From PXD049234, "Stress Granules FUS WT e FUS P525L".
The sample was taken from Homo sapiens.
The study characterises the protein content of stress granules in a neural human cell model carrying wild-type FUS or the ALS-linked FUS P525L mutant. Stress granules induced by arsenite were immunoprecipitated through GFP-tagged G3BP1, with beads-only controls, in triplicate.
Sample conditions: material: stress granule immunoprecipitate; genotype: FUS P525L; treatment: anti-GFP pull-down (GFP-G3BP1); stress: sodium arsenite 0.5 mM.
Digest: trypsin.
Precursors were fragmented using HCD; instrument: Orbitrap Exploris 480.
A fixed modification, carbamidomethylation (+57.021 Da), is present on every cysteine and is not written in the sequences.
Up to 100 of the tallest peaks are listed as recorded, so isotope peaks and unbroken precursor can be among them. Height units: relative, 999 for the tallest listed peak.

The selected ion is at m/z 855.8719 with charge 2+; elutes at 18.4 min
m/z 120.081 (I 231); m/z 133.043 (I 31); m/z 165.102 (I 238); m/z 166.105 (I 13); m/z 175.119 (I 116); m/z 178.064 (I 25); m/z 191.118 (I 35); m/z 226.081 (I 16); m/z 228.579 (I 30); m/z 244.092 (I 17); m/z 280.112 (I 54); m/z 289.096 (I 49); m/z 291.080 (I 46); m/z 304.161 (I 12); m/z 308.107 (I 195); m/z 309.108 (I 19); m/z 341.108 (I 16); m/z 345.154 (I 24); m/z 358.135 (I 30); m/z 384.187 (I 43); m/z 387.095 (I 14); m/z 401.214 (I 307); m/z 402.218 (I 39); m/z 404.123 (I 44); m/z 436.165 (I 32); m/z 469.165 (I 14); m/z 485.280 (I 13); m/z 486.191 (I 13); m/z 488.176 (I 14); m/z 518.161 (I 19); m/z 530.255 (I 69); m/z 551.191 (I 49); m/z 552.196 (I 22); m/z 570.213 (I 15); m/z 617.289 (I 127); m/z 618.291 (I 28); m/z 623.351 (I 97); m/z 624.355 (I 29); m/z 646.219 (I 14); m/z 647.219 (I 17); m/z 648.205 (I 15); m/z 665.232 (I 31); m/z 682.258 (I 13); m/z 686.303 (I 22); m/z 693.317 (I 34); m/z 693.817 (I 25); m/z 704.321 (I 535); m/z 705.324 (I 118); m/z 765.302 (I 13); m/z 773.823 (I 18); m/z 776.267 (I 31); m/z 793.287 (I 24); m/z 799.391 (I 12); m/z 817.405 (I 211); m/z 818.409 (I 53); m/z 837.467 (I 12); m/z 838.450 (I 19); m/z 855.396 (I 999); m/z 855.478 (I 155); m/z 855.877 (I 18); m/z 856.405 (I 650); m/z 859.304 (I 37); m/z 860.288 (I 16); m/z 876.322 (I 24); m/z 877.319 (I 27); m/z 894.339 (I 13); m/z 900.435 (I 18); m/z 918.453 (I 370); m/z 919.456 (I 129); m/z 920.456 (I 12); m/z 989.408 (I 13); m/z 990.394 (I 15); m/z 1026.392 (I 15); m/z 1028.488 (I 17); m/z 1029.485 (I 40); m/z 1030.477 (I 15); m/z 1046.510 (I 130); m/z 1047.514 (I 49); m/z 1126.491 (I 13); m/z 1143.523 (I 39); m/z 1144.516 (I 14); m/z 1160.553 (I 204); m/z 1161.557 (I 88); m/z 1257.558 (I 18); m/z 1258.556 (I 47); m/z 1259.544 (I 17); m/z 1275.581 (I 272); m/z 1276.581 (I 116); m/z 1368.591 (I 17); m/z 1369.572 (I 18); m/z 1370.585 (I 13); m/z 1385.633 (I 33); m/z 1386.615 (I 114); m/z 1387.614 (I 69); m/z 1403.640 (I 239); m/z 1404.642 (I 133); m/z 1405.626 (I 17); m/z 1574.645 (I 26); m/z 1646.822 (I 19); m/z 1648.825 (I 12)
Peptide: FCQDNQTISSEPER, very high
Modified residues: only the fixed ones | Chemical formula: C69H107N21O28S | Theoretical neutral mass: 1709.7315 Da | Matched intensity: 64% | Cleavages seen: 12 of 13 | From protein: A-kinase anchor protein 9 (AKAP9, Q99996) | Order not fixed by the main ion series: F1-C2
Fragment matches:
m/z 175.119: y_1
m/z 304.161: y_2
m/z 401.214: y_3
m/z 530.255: y_4
m/z 617.289: y_5
m/z 704.321: y_6
m/z 817.405: y_7
m/z 918.453: y_8
m/z 1046.510: y_9
m/z 1160.553: y_10
m/z 1275.581: y_11
m/z 1403.640: y_12
m/z 308.107: b_2
m/z 436.165: b_3
m/z 551.191: b_4
m/z 665.232: b_5
m/z 793.287: b_6
m/z 894.339: b_7
m/z 384.187: y_3-NH3
m/z 686.303: y_6-H2O
m/z 799.391: y_7-H2O
m/z 900.435: y_8-H2O
m/z 1029.485: y_9-NH3
m/z 1143.523: y_10-NH3
m/z 1258.556: y_11-NH3
m/z 1385.633: y_12-H2O
m/z 1386.615: y_12-NH3
m/z 693.317: y_12-H2O 2+
m/z 773.823: y_13-NH3 2+
m/z 647.219: b_5-H2O
m/z 648.205: b_5-NH3
m/z 776.267: b_6-NH3
m/z 876.322: b_7-H2O
m/z 877.319: b_7-NH3
m/z 989.408: b_8-H2O
m/z 990.394: b_8-NH3
m/z 280.112: a_2
m/z 765.302: a_6
m/z 855.877: p 2+
m/z 244.092: internal QD
m/z 289.096: internal CQ
m/z 358.135: internal QDN
m/z 404.123: internal CQD
m/z 486.191: internal QDNQ
m/z 120.081: immonium F
m/z 133.043: immonium C(cam)
m/z 309.108: b_2 iso1
m/z 402.218: y_3 iso1
m/z 552.196: b_4 iso1
m/z 618.291: y_5 iso1
m/z 693.817: y_12-H2O 2+ iso1
m/z 705.324: y_6 iso1
m/z 818.409: y_7 iso1
m/z 919.456: y_8 iso1
m/z 920.456: y_8 iso2
m/z 1047.514: y_9 iso1
m/z 1161.557: y_10 iso1
m/z 1276.581: y_11 iso1
m/z 1387.614: y_12-NH3 iso1
m/z 1404.642: y_12 iso1